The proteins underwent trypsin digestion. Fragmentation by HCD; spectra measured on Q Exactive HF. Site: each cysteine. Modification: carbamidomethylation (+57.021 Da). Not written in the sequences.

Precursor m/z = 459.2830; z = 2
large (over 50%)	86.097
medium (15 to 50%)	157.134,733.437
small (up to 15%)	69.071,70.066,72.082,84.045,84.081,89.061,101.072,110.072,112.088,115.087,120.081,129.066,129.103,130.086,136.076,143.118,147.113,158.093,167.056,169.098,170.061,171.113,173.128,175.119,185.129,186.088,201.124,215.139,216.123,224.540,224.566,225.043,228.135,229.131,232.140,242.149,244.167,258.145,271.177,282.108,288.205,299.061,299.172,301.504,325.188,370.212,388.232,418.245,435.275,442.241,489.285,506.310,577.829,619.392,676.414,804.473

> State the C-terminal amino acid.
The residue is arginine (R).

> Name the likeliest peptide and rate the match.
IAGGLAFLR (prob. 99%)

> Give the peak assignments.
86.097 imm. L/I
101.072 internal AG-CO
112.088 imm. R-NH3
120.081 imm. F
129.066 internal AG
143.118 internal GL-CO
157.134 a2+
158.093 y1-NH3+
171.113 internal GL
175.119 y1+
185.129 b2+
186.088 internal AGG
228.135 internal GGL
242.149 b3+
271.177 y2-NH3+
288.205 y2+
299.172 b4+
418.245 y3-NH3+
435.275 y3+
489.285 y4-NH3+
506.310 y4+
619.392 y5+
676.414 y6+
733.437 y7+
804.473 y8+